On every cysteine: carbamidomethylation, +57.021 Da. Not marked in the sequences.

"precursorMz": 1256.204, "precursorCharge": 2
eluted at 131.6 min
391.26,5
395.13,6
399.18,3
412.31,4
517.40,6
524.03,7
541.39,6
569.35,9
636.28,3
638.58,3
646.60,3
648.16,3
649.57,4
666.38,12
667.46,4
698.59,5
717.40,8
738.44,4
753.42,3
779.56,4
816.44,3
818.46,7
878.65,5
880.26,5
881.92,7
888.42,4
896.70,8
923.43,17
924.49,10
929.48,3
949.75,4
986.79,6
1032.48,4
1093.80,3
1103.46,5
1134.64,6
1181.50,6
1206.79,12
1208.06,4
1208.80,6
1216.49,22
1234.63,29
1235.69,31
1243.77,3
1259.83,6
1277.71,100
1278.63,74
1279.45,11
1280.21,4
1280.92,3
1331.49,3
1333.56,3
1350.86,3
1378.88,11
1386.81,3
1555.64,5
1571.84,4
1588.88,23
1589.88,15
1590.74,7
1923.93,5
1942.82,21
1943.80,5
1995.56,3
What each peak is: 517.40 y4, 717.40 y6, 816.44 y7, 929.48 y8, 1277.71 y12, 1378.88 y13, 1588.88 y15, 569.35 b6, 666.38 b7, 923.43 b9, 1234.63 b12, 1259.83 y12-H2O, 1571.84 y15-NH3, 395.13 b4-H2O, 541.39 a6, 667.46 b7+i, 924.49 b9+i, 1278.63 y12+i, 1589.88 y15+i
Assignment: AVLEGVPEQPLTPPPGIVTVNIDR
Probability correct: 90%
Not ruled out: none
Elemental formula: C113H187N29O35
Share of listed intensity explained: 56%
Backbone bonds with an ion: 9 of 23
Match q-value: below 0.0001
Taxon: Escherichia coli
Observed mass: 2510.393 Da

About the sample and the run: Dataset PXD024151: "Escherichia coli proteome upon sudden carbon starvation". The sample was sourced from Escherichia coli. The sample: material: cells. The digesting enzyme was trypsin. Spectra were recorded on LTQ Orbitrap Elite using CID fragmentation. The fragment scans are low resolution (about ±0.5 m/z).